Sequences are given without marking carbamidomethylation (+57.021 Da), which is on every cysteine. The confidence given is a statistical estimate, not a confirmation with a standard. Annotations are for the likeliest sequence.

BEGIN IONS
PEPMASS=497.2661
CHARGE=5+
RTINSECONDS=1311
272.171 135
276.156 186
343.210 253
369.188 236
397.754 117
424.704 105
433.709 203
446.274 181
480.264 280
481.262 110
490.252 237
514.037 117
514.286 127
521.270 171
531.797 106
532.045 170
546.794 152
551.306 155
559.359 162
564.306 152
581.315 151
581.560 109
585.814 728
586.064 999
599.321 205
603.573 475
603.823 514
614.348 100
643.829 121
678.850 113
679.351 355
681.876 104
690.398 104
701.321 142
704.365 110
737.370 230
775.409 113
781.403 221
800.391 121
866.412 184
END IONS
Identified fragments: y2 +PR at 272.171 | y3 +A at 343.210 | y4 +H at 480.264 | y5 +A at 551.306 | y5^2 at 276.156 | y7 +GE at 737.370 | y7^2 at 369.188 | y8 +E at 866.412 | y8^2 at 433.709 | y9^2 +L at 490.252 | y10^2 +L at 546.794 | y13^2 +TDV at 704.365 | y15^2 +PG at 781.403 | y15^3 at 521.270 | y8-H2O^2 at 424.704 | b8-H2O at 775.409
Possible peptides: {"AASEAHLLKPGTDVLLEGEAHAPR": "90%"}
Calculated monoisotopic mass: 2481.2976 Da
Precursor mass error: -1.4 ppm
Intensity explained: 35%
Bond coverage: 10 of 23
Protein's organism: Myxococcus xanthus
Residues whose order the peaks leave open: A1-K9, P10-G11, T12-V14, G18-E19, P23-R24

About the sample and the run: The sample is from Myxococcus xanthus DK 1622. The sample: strain: DK1622 background; material: cells. The digest was prepared with trypsin. The fragmentation method was HCD, and the measurements were made on Orbitrap Exploris 480.